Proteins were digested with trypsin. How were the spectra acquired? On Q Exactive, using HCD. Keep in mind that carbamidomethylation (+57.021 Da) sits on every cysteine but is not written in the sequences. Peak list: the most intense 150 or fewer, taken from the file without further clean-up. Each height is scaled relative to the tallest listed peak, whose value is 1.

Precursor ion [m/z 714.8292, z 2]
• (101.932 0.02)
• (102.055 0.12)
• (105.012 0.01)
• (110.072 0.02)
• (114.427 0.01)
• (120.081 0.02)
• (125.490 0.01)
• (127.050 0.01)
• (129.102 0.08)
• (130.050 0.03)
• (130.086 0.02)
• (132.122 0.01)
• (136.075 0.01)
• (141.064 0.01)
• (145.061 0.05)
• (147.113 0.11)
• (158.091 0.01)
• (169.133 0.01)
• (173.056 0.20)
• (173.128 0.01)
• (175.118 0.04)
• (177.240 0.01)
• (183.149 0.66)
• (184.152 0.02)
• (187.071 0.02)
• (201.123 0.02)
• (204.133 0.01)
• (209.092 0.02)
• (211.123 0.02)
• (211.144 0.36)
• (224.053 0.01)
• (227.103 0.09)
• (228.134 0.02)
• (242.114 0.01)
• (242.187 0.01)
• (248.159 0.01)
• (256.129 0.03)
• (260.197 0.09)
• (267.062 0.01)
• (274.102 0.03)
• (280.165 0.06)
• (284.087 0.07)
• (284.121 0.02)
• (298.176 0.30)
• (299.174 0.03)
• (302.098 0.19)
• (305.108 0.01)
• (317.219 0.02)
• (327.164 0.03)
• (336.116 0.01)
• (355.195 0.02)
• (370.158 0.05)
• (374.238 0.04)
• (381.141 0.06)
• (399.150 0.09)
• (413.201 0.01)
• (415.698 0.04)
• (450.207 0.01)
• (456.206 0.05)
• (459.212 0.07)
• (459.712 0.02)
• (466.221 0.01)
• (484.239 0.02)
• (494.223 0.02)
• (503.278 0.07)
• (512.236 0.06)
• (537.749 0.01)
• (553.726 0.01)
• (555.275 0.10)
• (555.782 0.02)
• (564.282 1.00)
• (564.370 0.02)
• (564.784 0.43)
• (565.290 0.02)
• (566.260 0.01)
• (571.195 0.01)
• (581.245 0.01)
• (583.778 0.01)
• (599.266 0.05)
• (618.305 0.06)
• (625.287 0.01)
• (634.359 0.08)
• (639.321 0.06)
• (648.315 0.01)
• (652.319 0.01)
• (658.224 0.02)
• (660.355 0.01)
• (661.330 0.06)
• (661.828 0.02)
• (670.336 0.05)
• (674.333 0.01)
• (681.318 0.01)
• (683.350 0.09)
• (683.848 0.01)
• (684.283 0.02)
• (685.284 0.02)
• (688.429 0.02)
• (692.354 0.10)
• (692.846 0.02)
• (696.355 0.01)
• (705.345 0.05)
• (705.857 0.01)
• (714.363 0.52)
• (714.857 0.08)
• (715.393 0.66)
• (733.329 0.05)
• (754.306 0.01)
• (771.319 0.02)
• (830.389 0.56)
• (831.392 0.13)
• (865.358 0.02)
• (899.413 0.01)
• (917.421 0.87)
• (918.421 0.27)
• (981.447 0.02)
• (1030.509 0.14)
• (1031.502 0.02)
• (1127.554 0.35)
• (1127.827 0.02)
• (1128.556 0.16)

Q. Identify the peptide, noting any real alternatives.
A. DGEPISPDDENIK (0.99)

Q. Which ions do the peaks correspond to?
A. y10^2 at 564.282, y8 at 917.421, int PI-CO at 183.149, y7 at 830.389, y10^2 iso1 at 564.784, int PI at 211.144, y10 at 1127.554, int PIS at 298.176, y8 iso1 at 918.421, b2 at 173.056, b3 at 302.098, y10 iso1 at 1128.556, y9 at 1030.509, y7 iso1 at 831.392, imm E at 102.055, y1 at 147.113, y10-H2O^2 at 555.275, int EP at 227.103, b4 at 399.150, y2 at 260.197, y1-H2O at 129.102, b3-H2O at 284.087, y4 at 503.278, y8^2 at 459.212, b5 at 512.236, y5 at 618.305, int PIS-H2O at 280.165, b4-H2O at 381.141, a2 at 145.061, b6 at 599.266, y6 at 733.329, y7^2 at 415.698, y3 at 374.238, a3 at 274.102, y10-H2O^2 iso1 at 555.782, int GE at 187.071, b5-H2O at 494.223, y1-NH3 at 130.086, int IS at 201.123, y8^2 iso1 at 459.712, a5 at 484.239, int NI at 228.134, y10^2 iso2 at 565.290, int PDDENI at 684.283, int PI-CO iso1 at 184.152, int PDDENI iso1 at 685.284, int EP-H2O at 209.092, y8-H2O at 899.413, int ISPD at 413.201, int IS-CO at 173.128, int PDDEN at 571.195, y8-H2O^2 at 450.207, y12-H2O^2 at 648.315, y2-H2O at 242.187

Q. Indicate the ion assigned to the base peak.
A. You are looking at y10^2 at m/z 564.282, which corresponds to the last 10 residues (PISPDDENIK), charge 2+.